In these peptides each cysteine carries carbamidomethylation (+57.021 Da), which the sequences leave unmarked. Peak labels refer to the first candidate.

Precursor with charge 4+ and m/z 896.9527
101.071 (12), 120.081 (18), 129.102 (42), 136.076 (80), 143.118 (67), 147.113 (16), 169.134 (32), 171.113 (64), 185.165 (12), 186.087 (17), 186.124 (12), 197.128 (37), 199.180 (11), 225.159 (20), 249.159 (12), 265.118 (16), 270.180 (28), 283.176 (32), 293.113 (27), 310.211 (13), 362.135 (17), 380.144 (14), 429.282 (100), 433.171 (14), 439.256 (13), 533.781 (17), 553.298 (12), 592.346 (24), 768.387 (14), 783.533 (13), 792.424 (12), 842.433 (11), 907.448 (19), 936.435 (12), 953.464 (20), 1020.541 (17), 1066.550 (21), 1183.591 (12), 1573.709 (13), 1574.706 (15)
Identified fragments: 101.071 is imm(Q), 129.102 is y1-H2O, 136.076 is imm(Y), 143.118 is a2, 147.113 is y1, 169.134 is int(VP-CO), 171.113 is b2, 186.087 is int(QG), 186.124 is int(GK), 197.128 is int(VP), 265.118 is int(YE-CO), 270.180 is b3, 283.176 is int(PGK), 293.113 is int(YE), 310.211 is int(LVP), 362.135 is int(YES-H2O), 380.144 is int(YES), 429.282 is y4, 439.256 is int(PVLE), 553.298 is int(PVLEN), 592.346 is y5, 792.424 is y7, 907.448 is y8, 1020.541 is y9, 1183.591 is y10, 1573.709 is y13, 1574.706 is y13 M+1
Putative peptide: GLVPVLENSQGQLIYESAITCEYLDEAYPGKK
Certainty: very likely
PTMs: only the fixed ones; Calculated monoisotopic mass: 3583.7756 Da; Error: +1.7 ppm; Share of listed intensity explained: 80%; Cleavages seen: 10 of 31; Protein match: Glutathione S-transferase omega-1 (GSTO1, P78417); Residues: 70-101; Observed mass: 3583.782 Da; Order not fixed by the main ion series: G1-L2, P4-I19, T20-E22, E26-A27, P29-K31

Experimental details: Species: Homo sapiens. The sample: strain: HUVEC (primary human umbilical vein endothelial cells); material: endothelial cells; treatment: interleukin 1-beta; extract: cytoplasmic fraction; method: Q Exactive, data-dependent acquisition, label-free. The technique used to fragment the peptides was HCD.